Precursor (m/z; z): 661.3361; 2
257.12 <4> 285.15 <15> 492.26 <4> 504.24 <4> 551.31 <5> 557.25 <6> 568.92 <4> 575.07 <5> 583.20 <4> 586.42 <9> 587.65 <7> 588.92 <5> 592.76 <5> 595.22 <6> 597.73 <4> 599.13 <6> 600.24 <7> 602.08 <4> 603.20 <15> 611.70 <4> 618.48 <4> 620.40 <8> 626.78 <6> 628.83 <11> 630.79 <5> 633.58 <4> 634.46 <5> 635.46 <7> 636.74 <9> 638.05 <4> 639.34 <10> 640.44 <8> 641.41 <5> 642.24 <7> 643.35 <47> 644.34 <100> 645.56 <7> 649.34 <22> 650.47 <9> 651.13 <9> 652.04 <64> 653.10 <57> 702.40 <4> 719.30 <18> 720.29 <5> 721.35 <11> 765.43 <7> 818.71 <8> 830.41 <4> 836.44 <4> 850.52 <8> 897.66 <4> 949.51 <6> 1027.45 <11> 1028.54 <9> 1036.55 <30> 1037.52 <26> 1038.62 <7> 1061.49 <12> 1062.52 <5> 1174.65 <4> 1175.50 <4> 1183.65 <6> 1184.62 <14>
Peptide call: FLDQVVQDTEK
ID confidence: 0.99
Competing matches: none
Modifications: none
Mass error: +1.1 ppm
Matched intensity: 21%
Cleavages seen: 6 of 10
Taxon: Ceratopteris richardii
Neutral mass: 1320.658 Da
Order not fixed by the main ion series: D3-Q4, D8-K11
Assigned peaks:
652.04: p-H2O++
719.30: y6
603.20: b5
1061.49: y9
586.42: b5-NH3
620.40: y5
720.29: y6 isotope
1062.52: y9 isotope
504.24: b4
1174.65: y10
492.26: y4
830.41: b7

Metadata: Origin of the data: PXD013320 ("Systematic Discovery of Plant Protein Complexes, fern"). Organism of origin: Ceratopteris richardii. The sample: run type: fraction series; material: frond extract; extract: native extract, size exclusion chromatography. Protease used: trypsin. The spectra were recorded on Orbitrap Fusion. Fragment masses are of low resolution, good to about 0.5 m/z.